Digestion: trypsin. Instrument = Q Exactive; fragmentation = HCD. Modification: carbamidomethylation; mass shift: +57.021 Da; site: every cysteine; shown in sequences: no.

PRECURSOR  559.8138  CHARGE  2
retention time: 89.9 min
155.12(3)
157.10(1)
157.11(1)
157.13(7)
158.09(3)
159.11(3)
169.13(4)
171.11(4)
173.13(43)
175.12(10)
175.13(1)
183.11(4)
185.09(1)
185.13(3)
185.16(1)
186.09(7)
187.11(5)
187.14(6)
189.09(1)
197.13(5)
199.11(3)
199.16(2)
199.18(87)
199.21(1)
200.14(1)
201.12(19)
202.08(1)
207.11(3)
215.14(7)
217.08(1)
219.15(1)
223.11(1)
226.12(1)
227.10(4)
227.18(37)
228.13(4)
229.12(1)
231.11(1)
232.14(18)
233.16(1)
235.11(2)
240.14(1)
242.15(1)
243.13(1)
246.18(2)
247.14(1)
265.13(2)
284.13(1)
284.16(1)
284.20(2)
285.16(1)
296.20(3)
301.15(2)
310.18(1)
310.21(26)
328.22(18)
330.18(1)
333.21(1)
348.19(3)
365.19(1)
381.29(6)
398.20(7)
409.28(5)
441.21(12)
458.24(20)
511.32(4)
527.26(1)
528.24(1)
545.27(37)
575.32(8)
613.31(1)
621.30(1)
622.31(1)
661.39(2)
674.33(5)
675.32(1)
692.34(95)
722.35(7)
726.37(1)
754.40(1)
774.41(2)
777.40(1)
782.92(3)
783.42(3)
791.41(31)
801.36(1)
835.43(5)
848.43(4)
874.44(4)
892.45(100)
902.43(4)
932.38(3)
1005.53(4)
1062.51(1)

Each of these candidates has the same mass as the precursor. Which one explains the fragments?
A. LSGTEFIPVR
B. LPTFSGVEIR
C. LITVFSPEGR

(C)

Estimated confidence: 99%
Interpreted peaks: int SP-CO (157.10), y1-H2O (157.11), y1-NH3 (158.09), int TV-CO (173.13), y1 (175.12), int TV-H2O (183.11), int SP (185.09), int IT-CO (187.14), int IT-H2O (197.13), int PE-CO (199.11), a2 (199.18), int TV (201.12), int FS-CO (207.11), int IT (215.14), int VF-CO (219.15), int PE (227.10), b2 (227.18), y2 (232.14), int FS (235.11), int VF (247.14), int PEG (284.13), b3-H2O (310.21), b3 (328.22), int TVF-H2O (330.18), int TVF (348.19), b4-H2O (409.28), y4-NH3 (441.21), y4 (458.24), y5-H2O (527.26), y5-NH3 (528.24), y5 (545.27), b6 (661.39), y6-H2O (674.33), y6 (692.34), y7 (791.41), y8-H2O (874.44), y8 (892.45), y9 (1005.53)